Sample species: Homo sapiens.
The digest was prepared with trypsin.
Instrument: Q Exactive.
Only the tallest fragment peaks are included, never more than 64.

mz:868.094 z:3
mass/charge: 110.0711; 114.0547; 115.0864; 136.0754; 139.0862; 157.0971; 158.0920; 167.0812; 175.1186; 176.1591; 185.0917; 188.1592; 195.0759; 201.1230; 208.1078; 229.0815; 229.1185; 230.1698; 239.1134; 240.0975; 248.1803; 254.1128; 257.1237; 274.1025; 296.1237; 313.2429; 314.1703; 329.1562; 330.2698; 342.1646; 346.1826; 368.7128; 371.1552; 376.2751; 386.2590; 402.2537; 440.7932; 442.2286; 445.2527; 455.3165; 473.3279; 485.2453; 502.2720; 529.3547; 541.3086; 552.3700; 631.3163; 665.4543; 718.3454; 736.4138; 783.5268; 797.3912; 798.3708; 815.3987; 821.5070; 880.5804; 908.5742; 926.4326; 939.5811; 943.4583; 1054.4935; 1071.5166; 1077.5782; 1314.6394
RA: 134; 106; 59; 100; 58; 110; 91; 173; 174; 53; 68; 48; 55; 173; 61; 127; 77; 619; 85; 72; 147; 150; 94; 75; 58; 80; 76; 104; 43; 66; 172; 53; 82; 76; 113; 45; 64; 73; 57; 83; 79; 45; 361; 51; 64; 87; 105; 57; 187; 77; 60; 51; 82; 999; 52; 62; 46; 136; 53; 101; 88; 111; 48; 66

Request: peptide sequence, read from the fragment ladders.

Precursor: m/z 868.094; charge: 3+; neutral mass: 2601.260 Da.

Beginning at water plus a proton (19.018), read the y ions from the C-terminus:
y1 175.1186: +156.1008 = R
y 346.1826: +171.0640 = possibly G + N
y 445.2527: +99.0701 = V
y 502.2720: +57.0193 = G
y 631.3163: +129.0443 = E
y 718.3454: +87.0291 = S
y 815.3987: +97.0533 = P
y 943.4583: +128.0596 = Q
y 1071.5166: +128.0583 = Q
y 1314.6394: +243.1228 = possibly R + S
Remainder from the last y ion to MH+: 1287.63 = an unread stretch

b series | from N-terminus | start H+ (1.007):
b1 114.0547: +113.0474 = A with the terminal +42.01
b2 229.0815: +115.0268 = D
b3 342.1646: +113.0831 = L/I

Across the two ladders, b 342.1646 to the complement of y 1314.6394: 946.47 = an unread stretch

So far the sequence reads (ac)-ADL<946.47><243.1228>QQPSEGV<171.0640>R, with masses in place of the unread parts. Mass does not tell L from I, so L stands for either.

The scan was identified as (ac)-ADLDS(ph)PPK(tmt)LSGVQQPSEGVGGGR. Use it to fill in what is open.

946.47 Da is DS(ph)PPK(tmt)L, whose residues add up to 946.473.
243.1228 Da is SGV, whose residues add up to 243.122.
171.0640 Da is GGG, whose residues add up to 171.064.
Total: 2601.264 Da calculated, 2601.260 Da from the precursor.

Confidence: 0.95
Labelled peaks:
y9: 815.40
cleaved tag: 230.17
y6: 502.27
y8: 718.35
y1: 175.12
internal PS-H2O: 167.08
internal LS: 201.12
y4: 346.18
y10-NH3: 926.43
b2: 229.08
y11: 1071.52
internal GV: 157.10
b1: 114.05
y7: 631.32
y4-NH3: 329.16
y10: 943.46
internal QQ: 257.12
y1-NH3: 158.09
y11-NH3: 1054.49
internal PPK(tmt): 552.37
internal PK(tmt): 455.32
y9-NH3: 798.37
internal PSEG: 371.16
internal DL: 229.12
a3: 314.17
internal SEG: 274.10
internal PS: 185.09
y14: 1314.64
b3: 342.16
internal PPK(tmt)L: 665.45
y5: 445.25
y9-H2O: 797.39
b8-H3PO4: 1077.58
y6-NH3: 485.25